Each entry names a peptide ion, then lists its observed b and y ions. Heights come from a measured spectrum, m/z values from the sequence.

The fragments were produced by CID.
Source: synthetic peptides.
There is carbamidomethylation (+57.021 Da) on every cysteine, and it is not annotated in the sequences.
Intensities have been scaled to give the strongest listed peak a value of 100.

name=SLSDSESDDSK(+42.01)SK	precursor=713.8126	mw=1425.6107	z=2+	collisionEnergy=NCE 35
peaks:
201.1234 = 1% b(2)
234.1448 = 9% y(2)
288.1554 = 6% b(3)
403.1823 = 12% b(4)
404.2504 = 11% y(3)
469.2091 = 1% y(8)++
490.2144 = 8% b(5)
491.2824 = 20% y(4)
512.7251 = 6% y(9)++
570.2386 = 2% y(10)++
606.3093 = 21% y(5)
613.7546 = 96% y(11)++
619.2570 = 19% b(6)
670.2966 = 9% y(12)++
706.2890 = 11% b(7)
721.3363 = 24% y(6)
808.3683 = 100% y(7)
821.3159 = 10% b(8)
936.3429 = 11% b(9)
937.4109 = 38% y(8)
1023.3749 = 5% b(10)
1024.4429 = 42% y(9)
1139.4698 = 26% y(10)
1193.4805 = 12% b(11)
1226.5020 = 64% y(11)
1280.5125 = 7% b(12)
$$$$

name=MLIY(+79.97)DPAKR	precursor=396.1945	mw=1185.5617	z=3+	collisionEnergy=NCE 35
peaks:
236.1555 = 8% y(4)++
245.1318 = 17% b(2)
358.2159 = 1% b(3)
415.1838 = 12% y(6)++
471.3038 = 100% y(4)
528.2679 = 58% y(8)++
716.2725 = 2% b(5)
$$$$

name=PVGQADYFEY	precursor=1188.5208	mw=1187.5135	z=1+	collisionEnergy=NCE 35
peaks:
382.2085 = 17% b(4)
453.2456 = 22% b(5)
568.2725 = 58% b(6)
621.2555 = 1% y(4)
731.3359 = 37% b(7)
736.2825 = 4% y(5)
807.3196 = 3% y(6)
878.4043 = 44% b(8)
935.3781 = 3% y(7)
992.3996 = 16% y(8)
1007.4469 = 100% b(9)
1091.4680 = 3% y(9)
$$$$

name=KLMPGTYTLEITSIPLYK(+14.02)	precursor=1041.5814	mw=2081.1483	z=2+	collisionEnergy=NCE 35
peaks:
324.1918 = 8% y(2)
373.2268 = 13% b(3)
437.2758 = 4% y(3)
503.2755 = 4% b(9)++
527.3010 = 3% b(5)
534.3286 = 95% y(4)
567.7968 = 2% b(10)++
628.3487 = 5% b(6)
646.3790 = 3% y(11)++
647.4127 = 11% y(5)
674.8627 = 4% b(12)++
718.3787 = 8% b(13)++
727.9107 = 1% y(12)++
734.4447 = 21% y(6)
774.9207 = 4% b(14)++
778.4345 = 4% y(13)++
791.4120 = 20% b(7)
806.9453 = 3% y(14)++
823.4471 = 4% b(15)++
835.4924 = 35% y(7)
855.4716 = 100% y(15)++
892.4597 = 9% b(8)
920.9919 = 42% y(16)++
948.5764 = 32% y(8)
961.5208 = 8% b(17)++
977.5339 = 26% y(17)++
1005.5438 = 31% b(9)
1077.6190 = 38% y(9)
1134.5863 = 15% b(10)
1190.7031 = 31% y(10)
1247.6704 = 12% b(11)
1291.7507 = 38% y(11)
1348.7181 = 5% b(12)
1435.7501 = 3% b(13)
1454.8141 = 17% y(12)
1548.8342 = 52% b(14)
1555.8618 = 10% y(13)
1612.8833 = 6% y(14)
1709.9360 = 78% y(15)
1758.9711 = 1% b(16)
1840.9764 = 5% y(16)
1922.0343 = 3% b(17)
$$$$

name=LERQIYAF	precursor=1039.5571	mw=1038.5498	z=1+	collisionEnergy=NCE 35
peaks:
399.2350 = 19% b(3)
527.2936 = 11% b(4)
640.3777 = 9% b(5)
797.4304 = 100% y(6)
803.4410 = 18% b(6)
874.4781 = 49% b(7)
926.4730 = 3% y(7)
$$$$

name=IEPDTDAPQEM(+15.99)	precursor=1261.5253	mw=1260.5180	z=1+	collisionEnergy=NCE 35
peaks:
520.2072 = 58% y(4)
591.2443 = 11% y(5)
706.2712 = 1% y(6)
742.3254 = 5% b(7)
807.3189 = 5% y(7)
967.4367 = 5% b(9)
1019.3986 = 100% y(9)
1096.4794 = 30% b(10)
$$$$

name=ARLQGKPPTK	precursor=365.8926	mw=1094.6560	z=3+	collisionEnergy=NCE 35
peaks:
147.1128 = 18% y(1)
171.1184 = 6% b(3)++
173.1103 = 3% y(3)++
221.6366 = 22% y(4)++
228.1455 = 8% b(2)
248.1605 = 3% y(2)
285.6841 = 1% y(5)++
314.1949 = 15% y(6)++
327.7059 = 10% b(6)++
341.2296 = 14% b(3)
345.2133 = 11% y(3)
376.2323 = 7% b(7)++
378.2242 = 3% y(7)++
424.7587 = 18% b(8)++
434.7662 = 7% y(8)++
442.2660 = 88% y(4)
469.2881 = 24% b(4)
475.2825 = 100% b(9)++
512.8167 = 4% y(9)++
526.3096 = 31% b(5)
627.3824 = 1% y(6)
654.4045 = 15% b(6)
$$$$

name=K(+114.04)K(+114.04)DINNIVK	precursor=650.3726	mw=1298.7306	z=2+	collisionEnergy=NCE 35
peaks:
246.1812 = 21% y(2)
357.2007 = 5% b(4)++
359.2653 = 6% y(3)
414.2221 = 2% b(5)++
471.2436 = 11% b(6)++
473.3082 = 13% y(4)
485.2831 = 39% b(2)
527.7856 = 28% b(7)++
529.3036 = 4% y(8)++
577.3198 = 11% b(8)++
587.3511 = 27% y(5)
600.3100 = 26% b(3)
700.4352 = 33% y(6)
713.3940 = 19% b(4)
815.4622 = 100% y(7)
827.4370 = 12% b(5)
941.4799 = 11% b(6)
1054.5640 = 37% b(7)
1057.6000 = 12% y(8)
1153.6324 = 37% b(8)
$$$$

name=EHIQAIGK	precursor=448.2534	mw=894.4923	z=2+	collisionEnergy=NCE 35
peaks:
147.1128 = 12% y(1)
204.1343 = 46% y(2)
258.6606 = 5% y(5)++
267.1088 = 33% b(2)
290.1479 = 2% b(5)++
315.2027 = 4% y(6)++
317.2183 = 17% y(3)
346.6899 = 5% b(6)++
375.2007 = 6% b(7)++
380.1928 = 22% b(3)
383.7321 = 43% y(7)++
388.2554 = 39% y(4)
508.2514 = 4% b(4)
516.3140 = 66% y(5)
579.2885 = 7% b(5)
629.3981 = 100% y(6)
692.3726 = 14% b(6)
749.3940 = 26% b(7)
766.4570 = 8% y(7)
$$$$